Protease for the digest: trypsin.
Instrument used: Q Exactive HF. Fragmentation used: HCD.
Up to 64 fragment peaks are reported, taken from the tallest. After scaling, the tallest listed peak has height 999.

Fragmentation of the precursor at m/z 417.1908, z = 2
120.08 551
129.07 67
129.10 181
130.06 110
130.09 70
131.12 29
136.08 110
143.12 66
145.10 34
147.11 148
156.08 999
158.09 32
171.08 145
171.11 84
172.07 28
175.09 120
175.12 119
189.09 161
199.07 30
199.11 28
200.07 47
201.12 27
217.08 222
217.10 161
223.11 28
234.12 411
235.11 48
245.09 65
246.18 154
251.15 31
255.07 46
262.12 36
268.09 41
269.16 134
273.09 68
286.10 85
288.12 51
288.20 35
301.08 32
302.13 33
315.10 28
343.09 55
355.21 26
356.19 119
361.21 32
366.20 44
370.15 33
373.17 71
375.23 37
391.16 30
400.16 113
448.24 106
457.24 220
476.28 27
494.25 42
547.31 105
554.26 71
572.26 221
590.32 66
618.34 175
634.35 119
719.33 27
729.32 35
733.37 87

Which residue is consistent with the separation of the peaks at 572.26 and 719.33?
Gap: 147.07 | Match: phenylalanine (F) | Residue mass: 147.07

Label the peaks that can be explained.
156.08: y1 +H, 269.16: y2 +L, 356.19: y3 +S, 457.24: y4 +T, 572.26: y5 +D, 719.33: y6 +F, 262.12: b2 +NF, 251.15: y2-H2O, 554.26: y5-H2O, 245.09: b2-NH3, 234.12: a2, 171.08: internal TS-H2O, 189.09: internal TS, 199.07: internal DT-H2O, 201.12: internal SL, 217.08: internal DT, 120.08: imm F

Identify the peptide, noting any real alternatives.
NFDTSLH - 0.99

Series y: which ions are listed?
y1, y2, y3, y4, y5 and y6.